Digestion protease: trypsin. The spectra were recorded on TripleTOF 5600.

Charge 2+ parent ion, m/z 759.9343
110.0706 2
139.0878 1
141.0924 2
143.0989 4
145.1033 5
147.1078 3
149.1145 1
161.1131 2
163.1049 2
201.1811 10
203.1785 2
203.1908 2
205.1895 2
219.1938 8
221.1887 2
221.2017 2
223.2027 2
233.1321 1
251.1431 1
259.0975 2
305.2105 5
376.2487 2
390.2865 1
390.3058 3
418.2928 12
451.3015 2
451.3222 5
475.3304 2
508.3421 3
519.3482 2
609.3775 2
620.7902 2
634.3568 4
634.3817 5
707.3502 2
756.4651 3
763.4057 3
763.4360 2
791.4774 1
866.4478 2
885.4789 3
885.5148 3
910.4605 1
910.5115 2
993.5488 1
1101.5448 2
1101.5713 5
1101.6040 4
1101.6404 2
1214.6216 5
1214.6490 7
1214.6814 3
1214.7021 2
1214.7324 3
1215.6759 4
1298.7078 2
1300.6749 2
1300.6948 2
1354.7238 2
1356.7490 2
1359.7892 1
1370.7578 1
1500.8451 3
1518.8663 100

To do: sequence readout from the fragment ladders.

The precursor appears at m/z 759.9343 with charge 2+; its neutral mass is 1517.854 Da.

Reading from the C-terminal end, the y series starts at water plus a proton (19.018):
y1 451.3222: +432.3044 = K(+304.21)
y2 508.3421: +57.0199 = G
y3 609.3775: +101.0354 = T
y4 756.4651: +147.0876 = F
y5 885.5148: +129.0497 = E
y7 1101.5713: +216.0565 = a mass that would fit D + T, or E + S
Gap from the last y ion to MH+: 417.29 = L/I with the terminal +304.21

From the N-terminus, the b series, with one proton (1.007) as its origin:
b1 418.2928: +417.2855 = L/I with the terminal +304.21
b2 519.3482: +101.0554 = T
b3 634.3817: +115.0335 = D
b4 763.4057: +129.0240 = E

Record: peptide (itraq8)-ITDEFTGK(itraq8), matched; mass 1517.855 Da, calculated. The mass differences alone cannot distinguish L from I.

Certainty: 99%
Fragment annotation:
ion	m/z
a1	390.31
b1	418.29
y1	451.32
y2	508.34
b2	519.35
y3	609.38
b3	634.38
y4	756.47
b4	763.41
y5	885.51
y7	1101.57
prec	1518.87